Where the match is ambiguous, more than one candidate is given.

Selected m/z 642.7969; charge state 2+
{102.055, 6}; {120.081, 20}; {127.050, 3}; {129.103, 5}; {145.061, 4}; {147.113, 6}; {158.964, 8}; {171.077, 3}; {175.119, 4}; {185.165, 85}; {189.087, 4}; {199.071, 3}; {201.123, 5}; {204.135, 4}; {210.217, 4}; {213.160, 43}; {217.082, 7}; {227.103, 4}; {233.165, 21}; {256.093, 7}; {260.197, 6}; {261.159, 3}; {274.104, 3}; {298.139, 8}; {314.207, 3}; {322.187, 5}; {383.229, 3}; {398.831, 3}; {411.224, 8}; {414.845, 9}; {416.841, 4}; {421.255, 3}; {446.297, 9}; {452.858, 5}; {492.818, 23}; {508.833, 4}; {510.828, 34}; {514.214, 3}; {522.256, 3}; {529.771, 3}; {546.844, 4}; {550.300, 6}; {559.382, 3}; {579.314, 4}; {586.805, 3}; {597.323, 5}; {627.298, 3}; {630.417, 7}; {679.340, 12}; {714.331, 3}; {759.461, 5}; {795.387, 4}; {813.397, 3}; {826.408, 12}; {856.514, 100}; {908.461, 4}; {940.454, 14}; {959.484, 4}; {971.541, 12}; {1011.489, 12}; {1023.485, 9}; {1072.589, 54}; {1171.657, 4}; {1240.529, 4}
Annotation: {"175.119": "y1 +R", "322.187": "y2 +F", "421.255": "y3 +V", "550.300": "y4 +E", "679.340": "y5 +E", "826.408": "y6 +F", "940.454": "y7 +N", "1011.489": "y8 +A", "145.061": "b2 +GS", "274.104": "b3 +E", "127.050": "b2-18", "256.093": "b3-18", "102.055": "immonium E", "120.081": "immonium F"}
Proposed sequence: GSEANFEEVFR
Assignment confidence: 99%
Next best: -
Modified residues: none | Formula: C56H81N15O20 | Calculated monoisotopic mass: 1283.5782 Da | Bonds covered: 9 of 10 | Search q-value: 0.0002 | Observed mass: 1283.579 Da

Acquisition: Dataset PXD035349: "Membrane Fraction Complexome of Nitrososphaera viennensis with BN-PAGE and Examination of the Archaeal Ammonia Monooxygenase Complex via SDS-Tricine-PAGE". Organism(s): Nitrososphaera viennensis EN76. Conditions of this sample: strain: EN76; material: membrane fraction; medium: freshwater medium with ammonium chloride and pyruvate; setting: continuous bioreactor culture; extract: n-dodecyl-beta-D-maltoside solubilised membrane proteins, gel bands. The peptides result from digestion with trypsin. Instrument = Q Exactive HF. The software merged each recognised isotope cluster into one peak at charge 1.